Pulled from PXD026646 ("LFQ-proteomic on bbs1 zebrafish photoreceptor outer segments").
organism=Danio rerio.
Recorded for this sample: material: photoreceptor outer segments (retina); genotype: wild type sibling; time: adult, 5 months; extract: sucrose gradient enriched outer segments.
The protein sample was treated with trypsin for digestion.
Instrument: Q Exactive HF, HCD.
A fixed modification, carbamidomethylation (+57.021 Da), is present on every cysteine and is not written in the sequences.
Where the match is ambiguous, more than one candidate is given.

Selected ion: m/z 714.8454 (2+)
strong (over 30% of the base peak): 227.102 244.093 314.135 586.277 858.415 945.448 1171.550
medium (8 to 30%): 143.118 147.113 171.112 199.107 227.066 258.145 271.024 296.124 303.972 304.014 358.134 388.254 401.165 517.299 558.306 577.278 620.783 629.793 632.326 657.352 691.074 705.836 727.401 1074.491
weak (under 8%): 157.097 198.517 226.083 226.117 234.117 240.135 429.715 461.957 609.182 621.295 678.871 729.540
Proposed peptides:
1. GLSPESPEDEAGIK (99%)
Molecular formula: C60H97N15O25
Calculated monoisotopic mass: 1427.6780 Da
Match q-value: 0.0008
Protein's organism: Danio rerio
Peptide ends: one end was not made by the enzyme
Fragment annotation: 143.118 is a2, 147.113 is y1, 171.112 is b2, 199.107 is int(PE-CO), 227.102 is int(PE), 240.135 is b3-H2O, 258.145 is b3, 296.124 is int(SPE-H2O), 314.135 is int(SPE), 388.254 is y4, 401.165 is int(SPES), 429.715 is y8^2, 517.299 is y5, 577.278 is y11-H2O^2, 586.277 is y11^2, 620.783 is y12-H2O^2, 629.793 is y12^2, 632.326 is y6, 705.836 is precursor-H2O^2, 858.415 is y8, 945.448 is y9, 1074.491 is y10, 1171.550 is y11